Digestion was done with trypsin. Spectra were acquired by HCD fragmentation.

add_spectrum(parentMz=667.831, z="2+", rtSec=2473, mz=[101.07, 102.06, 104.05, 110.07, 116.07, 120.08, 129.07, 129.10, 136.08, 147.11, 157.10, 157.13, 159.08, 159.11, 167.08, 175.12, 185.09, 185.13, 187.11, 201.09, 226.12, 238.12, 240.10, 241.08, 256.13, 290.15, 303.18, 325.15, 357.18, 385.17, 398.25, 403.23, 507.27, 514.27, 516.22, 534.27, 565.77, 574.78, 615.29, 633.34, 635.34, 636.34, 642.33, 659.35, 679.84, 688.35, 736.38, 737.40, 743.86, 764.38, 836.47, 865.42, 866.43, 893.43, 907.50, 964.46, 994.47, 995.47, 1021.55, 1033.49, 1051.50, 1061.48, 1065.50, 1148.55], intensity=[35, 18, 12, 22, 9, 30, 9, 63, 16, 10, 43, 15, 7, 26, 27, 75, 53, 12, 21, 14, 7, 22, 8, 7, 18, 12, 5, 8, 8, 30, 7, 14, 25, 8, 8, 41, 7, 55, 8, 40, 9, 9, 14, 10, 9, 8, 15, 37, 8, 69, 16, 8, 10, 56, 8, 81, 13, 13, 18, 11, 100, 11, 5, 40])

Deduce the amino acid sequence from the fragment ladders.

At charge 2+, a precursor m/z of 667.831 gives a neutral mass of 1333.647 Da.

Start at 19.018 (water plus a proton) and follow the y series from the C-terminus:
y1 175.12: +156.10 = R
y2 290.15: +115.03 = D
y3 403.23: +113.08 = L/I
y4 534.27: +131.04 = M
y5 633.34: +99.07 = V
y6 764.38: +131.04 = M
y7 893.43: +129.05 = E
y8 964.46: +71.03 = A
y9 1051.50: +87.04 = S
y10 1148.55: +97.05 = P
The last y ion falls 186.10 short of MH+, which corresponds to tentatively S + V, order unknown

Putting the steps together: [186.10 Da]PSAEMVMLDR. This is not a full sequence. L stands for leucine or isoleucine, which have the same mass.

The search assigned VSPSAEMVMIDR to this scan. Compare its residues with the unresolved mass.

VS accounts for the 186.10 gap (calc. 186.100).
Calculated mass 1333.637 Da; observed 1333.647 Da.

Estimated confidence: near certain, 99%
Ions assigned:
1051.50,y9
964.46,y8
175.12,y1
764.38,y6
893.43,y7
574.78,y10²⁺
185.09,internal SP
157.10,internal SP-CO
534.27,y4
1148.55,y10
633.34,y5
385.17,internal PSAE
167.08,internal SP-H2O
159.11,a2
238.12,internal PSA-H2O
187.11,b2
256.13,internal PSA
102.06,imm E
403.23,y3
201.09,internal AE
104.05,imm M
290.15,y2
1033.49,y9-H2O
615.29,internal PSAEMV
516.22,internal PSAEM
159.08,internal SA
565.77,y10-H2O²⁺